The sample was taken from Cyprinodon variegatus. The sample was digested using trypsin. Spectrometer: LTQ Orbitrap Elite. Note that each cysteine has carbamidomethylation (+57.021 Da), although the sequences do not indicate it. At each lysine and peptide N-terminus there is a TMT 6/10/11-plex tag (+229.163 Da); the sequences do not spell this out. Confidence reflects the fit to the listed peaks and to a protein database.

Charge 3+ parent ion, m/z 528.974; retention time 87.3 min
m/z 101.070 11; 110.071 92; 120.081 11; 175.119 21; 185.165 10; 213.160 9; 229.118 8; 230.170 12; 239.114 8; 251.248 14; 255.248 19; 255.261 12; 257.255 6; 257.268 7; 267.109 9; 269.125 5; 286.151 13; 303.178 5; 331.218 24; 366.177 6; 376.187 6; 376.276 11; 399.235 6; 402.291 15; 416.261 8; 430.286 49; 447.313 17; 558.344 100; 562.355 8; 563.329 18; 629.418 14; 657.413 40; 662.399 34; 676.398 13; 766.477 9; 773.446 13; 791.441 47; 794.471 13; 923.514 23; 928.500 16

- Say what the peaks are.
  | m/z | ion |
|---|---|
| 175.119 | y1 |
| 303.178 | y2 |
| 416.261 | y3 |
| 563.329 | y4 |
| 662.399 | y5 |
| 791.441 | y6 |
| 928.500 | y7 |
| 331.218 | b1 |
| 430.286 | b2 |
| 558.344 | b3 |
| 657.413 | b4 |
| 794.471 | b5 |
| 923.514 | b6 |
| 286.151 | y2-NH3 |
| 399.235 | y3-NH3 |
| 402.291 | a2 |
| 629.418 | a4 |
| 766.477 | a5 |
| 229.118 | int(EV) |
| 239.114 | int(HE-CO) |
| 267.109 | int(HE) |
| 366.177 | int(VHE) |
| 376.187 | int(EVF) |
| 101.070 | imm. Q |
| 110.071 | imm. H |
| 120.081 | imm. F |
| 230.170 | intact tag |

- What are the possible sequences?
  TVQVHEVFLQR
Probability: 0.99
Could also be: n/a

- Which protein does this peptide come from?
  Sorting nexin (A0A3Q2CCK5), residues 133 to 143.

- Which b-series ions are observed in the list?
  b1, b2, b3, b4, b5 and b6.

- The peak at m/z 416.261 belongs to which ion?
  The signal at m/z 416.261 is annotated y3: the last 3 residues (LQR), charge 1+.

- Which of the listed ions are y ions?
  y1, y2, y3, y4, y5, y6 and y7.